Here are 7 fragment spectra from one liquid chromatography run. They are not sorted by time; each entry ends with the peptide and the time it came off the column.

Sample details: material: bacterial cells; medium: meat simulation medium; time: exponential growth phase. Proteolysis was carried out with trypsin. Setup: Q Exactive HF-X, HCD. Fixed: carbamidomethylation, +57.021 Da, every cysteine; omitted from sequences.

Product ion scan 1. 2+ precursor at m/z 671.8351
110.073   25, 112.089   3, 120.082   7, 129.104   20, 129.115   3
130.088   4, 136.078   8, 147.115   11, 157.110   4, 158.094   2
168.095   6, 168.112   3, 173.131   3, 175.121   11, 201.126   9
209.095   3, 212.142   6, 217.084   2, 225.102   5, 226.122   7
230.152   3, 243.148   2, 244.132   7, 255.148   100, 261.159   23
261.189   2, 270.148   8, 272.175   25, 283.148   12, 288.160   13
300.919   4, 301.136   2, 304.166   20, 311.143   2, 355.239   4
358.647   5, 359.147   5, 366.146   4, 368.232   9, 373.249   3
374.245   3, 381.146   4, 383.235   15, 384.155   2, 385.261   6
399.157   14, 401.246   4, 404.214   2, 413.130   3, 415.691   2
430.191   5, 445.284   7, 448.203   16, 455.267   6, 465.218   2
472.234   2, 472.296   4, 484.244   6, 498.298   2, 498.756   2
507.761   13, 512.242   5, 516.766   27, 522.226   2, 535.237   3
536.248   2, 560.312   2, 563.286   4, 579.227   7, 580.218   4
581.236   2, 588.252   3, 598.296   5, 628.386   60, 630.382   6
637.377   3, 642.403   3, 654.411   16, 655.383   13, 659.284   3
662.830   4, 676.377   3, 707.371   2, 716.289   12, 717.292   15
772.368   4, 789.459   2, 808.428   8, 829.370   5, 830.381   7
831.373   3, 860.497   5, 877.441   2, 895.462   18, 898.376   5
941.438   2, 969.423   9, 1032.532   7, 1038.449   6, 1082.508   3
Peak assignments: 110.07 H immonium, 120.08 F immonium, 129.10 y1-H2O, 130.09 y1-NH3, 136.08 Y immonium, 147.12 y1, 243.15 y2-H2O, 244.13 y2-NH3, 261.16 y2, 283.15 a2, 311.14 b2, 374.25 y3, 430.19 b3-H2O, 445.28 y4, 448.20 b3, 507.76 y9-H2O(2+), 516.77 y9(2+), 535.24 b4, 560.31 y5, 598.30 y10(2+), 662.83 parent-H2O(2+), 808.43 y7, 895.46 y8, 898.38 b7, 969.42 b8, 1032.53 y9, 1082.51 b9
Possible sequences:
* FYHSTFDAINK (near certain)
RT (min): 37.9

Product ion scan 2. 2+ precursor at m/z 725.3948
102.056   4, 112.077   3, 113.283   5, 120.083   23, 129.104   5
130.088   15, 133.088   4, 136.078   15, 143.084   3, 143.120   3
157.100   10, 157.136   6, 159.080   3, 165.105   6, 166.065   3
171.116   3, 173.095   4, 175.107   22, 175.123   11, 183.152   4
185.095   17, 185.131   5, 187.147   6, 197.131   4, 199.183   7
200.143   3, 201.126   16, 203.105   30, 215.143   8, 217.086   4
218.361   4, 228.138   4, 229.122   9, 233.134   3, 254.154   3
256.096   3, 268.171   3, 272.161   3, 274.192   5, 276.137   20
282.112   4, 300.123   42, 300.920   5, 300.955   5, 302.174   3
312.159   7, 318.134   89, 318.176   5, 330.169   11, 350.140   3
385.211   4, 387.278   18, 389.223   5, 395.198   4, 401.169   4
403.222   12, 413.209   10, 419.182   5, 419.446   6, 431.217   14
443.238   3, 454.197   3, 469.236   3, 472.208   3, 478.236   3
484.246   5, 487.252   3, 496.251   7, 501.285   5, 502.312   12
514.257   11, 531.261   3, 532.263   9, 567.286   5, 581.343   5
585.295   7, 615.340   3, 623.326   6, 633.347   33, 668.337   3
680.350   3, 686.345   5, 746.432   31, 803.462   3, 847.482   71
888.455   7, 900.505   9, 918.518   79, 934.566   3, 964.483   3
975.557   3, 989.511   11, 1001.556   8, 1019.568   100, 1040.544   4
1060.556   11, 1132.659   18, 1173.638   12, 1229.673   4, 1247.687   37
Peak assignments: 173.10 internal-TA, 175.11 a2, 175.12 y1, 185.10 b2-H2O, 187.15 internal-LT-CO, 197.13 internal-LT-H2O, 201.13 internal-DL-CO, 203.11 b2, 215.14 internal-LT, 217.09 internal-TD, 229.12 internal-DL, 274.19 y2, 300.12 b3-H2O, 312.16 internal-TDL-H2O, 318.13 b3, 330.17 internal-TDL, 387.28 y3, 403.22 a4, 413.21 b4-H2O, 431.22 b4, 501.29 y9-H2O(2+), 502.31 y4, 514.26 b5-H2O, 532.26 b5, 585.30 b6-H2O, 615.34 y5-H2O, 633.35 y5, 686.35 b7-H2O, 746.43 y6, 847.48 y7, 900.51 y8-H2O, 918.52 y8, 1001.56 y9-H2O, 1019.57 y9, 1132.66 y10, 1229.67 y11-H2O, 1247.69 y11
Possible sequences:
* TTDLTATIMDLVR (near certain)
RT (min): 64.8

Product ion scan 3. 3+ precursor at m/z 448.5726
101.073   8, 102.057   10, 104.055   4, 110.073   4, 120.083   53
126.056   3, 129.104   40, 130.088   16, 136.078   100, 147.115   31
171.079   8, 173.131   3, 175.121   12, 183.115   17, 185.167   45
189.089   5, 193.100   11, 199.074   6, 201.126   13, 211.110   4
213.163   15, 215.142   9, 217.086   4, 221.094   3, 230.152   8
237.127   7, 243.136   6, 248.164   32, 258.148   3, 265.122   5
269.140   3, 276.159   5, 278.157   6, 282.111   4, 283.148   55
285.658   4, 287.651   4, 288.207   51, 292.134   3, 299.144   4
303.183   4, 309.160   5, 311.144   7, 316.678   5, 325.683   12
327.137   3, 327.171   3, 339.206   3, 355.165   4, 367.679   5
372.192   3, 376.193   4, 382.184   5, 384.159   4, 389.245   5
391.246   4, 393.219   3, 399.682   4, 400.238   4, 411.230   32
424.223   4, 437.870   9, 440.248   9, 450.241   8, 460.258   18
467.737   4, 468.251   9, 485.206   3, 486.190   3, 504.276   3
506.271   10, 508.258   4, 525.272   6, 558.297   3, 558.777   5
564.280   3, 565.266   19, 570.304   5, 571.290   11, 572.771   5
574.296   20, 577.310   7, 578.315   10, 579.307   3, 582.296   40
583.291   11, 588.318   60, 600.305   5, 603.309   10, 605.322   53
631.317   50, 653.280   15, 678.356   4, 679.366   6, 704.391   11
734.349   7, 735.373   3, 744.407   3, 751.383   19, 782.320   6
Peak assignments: 102.06 a1, 129.10 y1-H2O, 130.09 y1-NH3, 136.08 Y immonium, 147.12 y1, 201.13 a2, 211.11 b2-H2O, 230.15 y2-H2O, 248.16 y2, 287.65 y4(2+), 339.21 b3-H2O, 372.19 internal-KEN, 384.16 internal-GYY, 393.22 y3-H2O, 411.23 y3, 468.25 b4-H2O, 485.21 internal-GYYT, 558.30 y9(2+), 574.30 y4, 582.30 b5-H2O, 600.31 b5, 631.32 y5, 744.41 y6
Possible sequences:
* EVKENLGYYTK (near certain)
Likely interfering peptide: ESTADLMK [z=2] - 217.09 b2, 278.16 y2, 391.25 y3, 506.27 y4, 577.31 y5, 678.36 y6
RT (min): 33.3

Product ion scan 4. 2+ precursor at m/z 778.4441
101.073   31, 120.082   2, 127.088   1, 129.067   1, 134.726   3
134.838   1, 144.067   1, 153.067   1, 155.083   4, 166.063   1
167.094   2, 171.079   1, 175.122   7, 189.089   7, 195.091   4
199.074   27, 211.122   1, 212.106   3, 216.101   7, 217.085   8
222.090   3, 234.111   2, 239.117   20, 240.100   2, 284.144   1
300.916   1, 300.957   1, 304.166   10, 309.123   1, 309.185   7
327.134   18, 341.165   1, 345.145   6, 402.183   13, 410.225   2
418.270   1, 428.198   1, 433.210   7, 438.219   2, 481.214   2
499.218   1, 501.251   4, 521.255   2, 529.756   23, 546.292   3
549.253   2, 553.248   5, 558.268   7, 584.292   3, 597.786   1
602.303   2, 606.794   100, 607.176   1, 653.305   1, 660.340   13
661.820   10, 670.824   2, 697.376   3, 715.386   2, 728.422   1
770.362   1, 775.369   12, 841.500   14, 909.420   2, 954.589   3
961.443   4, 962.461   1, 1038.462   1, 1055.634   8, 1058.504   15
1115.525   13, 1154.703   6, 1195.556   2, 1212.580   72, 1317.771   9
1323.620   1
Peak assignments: 101.07 Q immonium, 175.12 y1, 211.12 a2, 239.12 b2, 402.18 b3, 501.25 b4, 584.29 b5-H2O, 602.30 b5, 697.38 b6-H2O, 715.39 b6, 841.50 y7, 954.59 y8, 1055.63 y9, 1154.70 y10, 1317.77 y11
Possible sequences:
* THYVTLPSQIIQR (near certain)
Likely interfering peptide: DTQPGPWDNIEER [z=2] - 217.09 b2, 304.17 y2, 345.15 b3, 433.21 y3, 499.22 b5, 546.29 y4, 660.34 y5, 775.37 y6, 1058.50 y8, 1115.53 y9, 1212.58 y10
RT (min): 43.8

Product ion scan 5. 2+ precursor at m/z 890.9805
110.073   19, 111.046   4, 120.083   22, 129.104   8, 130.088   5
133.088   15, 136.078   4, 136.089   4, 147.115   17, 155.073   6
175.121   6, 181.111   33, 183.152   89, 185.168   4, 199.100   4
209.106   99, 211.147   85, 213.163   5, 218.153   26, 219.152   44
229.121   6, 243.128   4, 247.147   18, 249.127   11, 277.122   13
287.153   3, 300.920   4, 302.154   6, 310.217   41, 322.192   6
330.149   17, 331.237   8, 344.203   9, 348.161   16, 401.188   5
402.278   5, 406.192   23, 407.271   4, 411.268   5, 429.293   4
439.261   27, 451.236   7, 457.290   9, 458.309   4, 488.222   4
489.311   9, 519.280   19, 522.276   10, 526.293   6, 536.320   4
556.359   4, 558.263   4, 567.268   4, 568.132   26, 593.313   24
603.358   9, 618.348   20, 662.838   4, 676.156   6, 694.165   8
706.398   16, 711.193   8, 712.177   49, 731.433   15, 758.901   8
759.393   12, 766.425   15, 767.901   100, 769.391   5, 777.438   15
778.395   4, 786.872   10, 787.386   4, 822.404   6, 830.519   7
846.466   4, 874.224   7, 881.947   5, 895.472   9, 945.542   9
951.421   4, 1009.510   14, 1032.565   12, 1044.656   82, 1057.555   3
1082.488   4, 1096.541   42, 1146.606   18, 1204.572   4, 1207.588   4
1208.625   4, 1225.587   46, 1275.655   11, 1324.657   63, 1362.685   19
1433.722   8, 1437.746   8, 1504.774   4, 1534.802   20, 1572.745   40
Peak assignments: 120.08 F immonium, 129.10 y1-H2O, 130.09 y1-NH3, 136.08 Y immonium, 147.12 y1, 218.15 y2, 219.15 a2, 247.15 b2, 310.22 internal-VPI, 331.24 y3, 344.20 b3, 402.28 y4, 429.29 a4, 439.26 internal-PIVE, 457.29 b4, 489.31 y5, 526.29 internal-PIVES, 556.36 b5, 603.36 y6, 662.84 y12(2+), 758.90 y14-H2O(2+), 759.39 y14-NH3(2+), 766.43 y7, 767.90 y14(2+), 895.47 y8, 1009.51 y9, 1096.54 y10, 1207.59 y11-H2O, 1225.59 y11, 1324.66 y12, 1437.75 y13, 1534.80 y14
Possible sequences:
* FVPIVESNEYNSAIAK (very likely)
Likely interfering peptide: EFAASENSDVIVICAR [z=2] - 175.12 y1, 277.12 b2, 348.16 b3, 406.19 y3, 519.28 y4, 618.35 y5, 731.43 y6, 1032.57 y9, 1146.61 y10, 1275.66 y11, 1362.69 y12, 1433.72 y13, 1504.77 y14
RT (min): 49.0

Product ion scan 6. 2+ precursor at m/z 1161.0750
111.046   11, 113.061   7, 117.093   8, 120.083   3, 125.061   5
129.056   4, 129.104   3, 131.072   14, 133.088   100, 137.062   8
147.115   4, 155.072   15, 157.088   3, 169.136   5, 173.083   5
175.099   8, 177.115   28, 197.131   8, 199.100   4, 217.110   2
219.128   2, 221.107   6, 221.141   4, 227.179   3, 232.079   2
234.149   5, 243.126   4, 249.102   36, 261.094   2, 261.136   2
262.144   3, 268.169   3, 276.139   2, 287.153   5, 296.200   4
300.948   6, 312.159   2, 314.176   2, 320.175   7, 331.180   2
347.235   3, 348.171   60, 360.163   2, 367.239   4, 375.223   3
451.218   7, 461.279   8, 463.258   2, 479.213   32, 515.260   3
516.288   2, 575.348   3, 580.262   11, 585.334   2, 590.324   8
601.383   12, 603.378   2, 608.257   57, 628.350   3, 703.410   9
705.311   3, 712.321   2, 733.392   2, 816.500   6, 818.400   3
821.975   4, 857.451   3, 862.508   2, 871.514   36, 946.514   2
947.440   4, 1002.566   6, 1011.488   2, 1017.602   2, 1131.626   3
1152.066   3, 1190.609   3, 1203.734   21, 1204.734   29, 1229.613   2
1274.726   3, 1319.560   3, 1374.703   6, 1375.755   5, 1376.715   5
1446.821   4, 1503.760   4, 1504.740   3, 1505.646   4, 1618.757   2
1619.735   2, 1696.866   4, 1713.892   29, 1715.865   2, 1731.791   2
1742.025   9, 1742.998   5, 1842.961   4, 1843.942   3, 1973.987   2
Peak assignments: 129.10 y1-H2O, 147.12 y1, 221.11 a2, 232.08 b2-NH3, 234.15 y2, 249.10 b2, 320.18 a3, 347.24 y3, 348.17 b3, 360.16 internal-VME, 451.22 a4, 461.28 y4, 479.21 b4, 580.26 a5, 590.32 y5, 608.26 b5, 703.41 y6, 705.31 b6, 712.32 internal-PLENEE, 816.50 y7, 818.40 b7, 857.45 y14(2+), 947.44 b8, 1002.57 y8, 1131.63 y9, 1152.07 parent-H2O(2+), 1319.56 b11, 1374.70 y11, 1503.76 y12, 1505.65 b12, 1618.76 b13, 1696.87 y14-NH3, 1713.89 y14, 1842.96 y15, 1973.99 y16
Possible sequences:
* (pyro)-QHVMEPLENEEWLLENLSK (near certain)
RT (min): 64.3

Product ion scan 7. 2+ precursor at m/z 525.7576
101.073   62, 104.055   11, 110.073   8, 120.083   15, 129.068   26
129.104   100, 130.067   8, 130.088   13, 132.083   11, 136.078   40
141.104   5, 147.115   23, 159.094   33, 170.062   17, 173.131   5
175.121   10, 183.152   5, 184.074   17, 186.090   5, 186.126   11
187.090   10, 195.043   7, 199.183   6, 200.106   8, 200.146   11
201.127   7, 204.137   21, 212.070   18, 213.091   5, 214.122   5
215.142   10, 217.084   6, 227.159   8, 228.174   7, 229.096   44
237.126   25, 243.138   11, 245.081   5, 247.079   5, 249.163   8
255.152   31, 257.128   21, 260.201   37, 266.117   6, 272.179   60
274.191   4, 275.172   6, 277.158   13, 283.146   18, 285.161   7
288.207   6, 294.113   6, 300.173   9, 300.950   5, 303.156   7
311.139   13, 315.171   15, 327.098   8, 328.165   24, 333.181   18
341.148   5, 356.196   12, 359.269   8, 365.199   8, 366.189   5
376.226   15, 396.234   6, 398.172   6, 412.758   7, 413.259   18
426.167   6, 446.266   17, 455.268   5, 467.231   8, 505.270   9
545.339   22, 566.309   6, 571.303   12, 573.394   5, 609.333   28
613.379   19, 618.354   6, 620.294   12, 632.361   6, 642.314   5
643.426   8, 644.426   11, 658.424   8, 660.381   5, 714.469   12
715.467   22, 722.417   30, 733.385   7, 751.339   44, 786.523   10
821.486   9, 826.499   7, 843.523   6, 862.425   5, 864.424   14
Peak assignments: 101.07 Q immonium, 104.06 M immonium, 129.10 y1-H2O, 130.09 y1-NH3, 147.12 y1, 159.09 W immonium, 272.18 a2, 275.17 y2, 300.17 b2, 376.23 y3, 505.27 y4, 620.29 y5, 751.34 y6, 864.42 y7
Possible sequences:
* WIMDETQK (near certain)
Likely interfering peptide: NNVLYIEGK [z=2] - 204.14 y2, 229.10 b2, 328.17 b3, 333.18 y3, 446.27 y4, 609.33 y5, 722.42 y6, 821.49 y7
RT (min): 39.5